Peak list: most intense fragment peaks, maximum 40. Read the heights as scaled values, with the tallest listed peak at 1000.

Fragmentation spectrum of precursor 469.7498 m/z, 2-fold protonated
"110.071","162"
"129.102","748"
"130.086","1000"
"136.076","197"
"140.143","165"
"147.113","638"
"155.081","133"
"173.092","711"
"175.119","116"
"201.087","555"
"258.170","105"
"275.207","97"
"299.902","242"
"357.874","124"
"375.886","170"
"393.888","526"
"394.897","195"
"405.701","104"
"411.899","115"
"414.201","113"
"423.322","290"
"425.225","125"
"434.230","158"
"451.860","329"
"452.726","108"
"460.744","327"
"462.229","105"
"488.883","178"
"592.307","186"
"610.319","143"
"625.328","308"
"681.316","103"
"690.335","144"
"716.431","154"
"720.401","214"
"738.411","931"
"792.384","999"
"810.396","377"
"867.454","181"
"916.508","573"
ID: AEIDNVKK, carrying a sodium ion in place of a proton (+21.982 Da) at an undetermined site
Confidence in the match: very likely
Other contenders: none found
Source protein: Keratin, type II cytoskeletal 5 (KRT5, P13647) | Position in protein: 398-405 | Species: Homo sapiens | Observed mass: 937.485 Da
Explained peaks:
y1-NH3+	130.086
b7+	792.384
y6+	738.411
y1-H2O+	129.102
a2+	173.092
y1+	147.113
b2+	201.087
parent-H2O++	460.744
y5+	625.328
y6-H2O+	720.401
y7+	867.454
y7++	434.230
y7-H2O++	425.225
y2+	275.207

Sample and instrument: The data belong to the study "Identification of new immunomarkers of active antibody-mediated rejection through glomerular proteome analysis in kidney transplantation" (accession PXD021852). The specimen is from Homo sapiens. Recorded for this sample: material: laser-microdissected glomeruli from FFPE kidney allograft biopsy. The protease used was trypsin. The measurements were made on Orbitrap Fusion Lumos.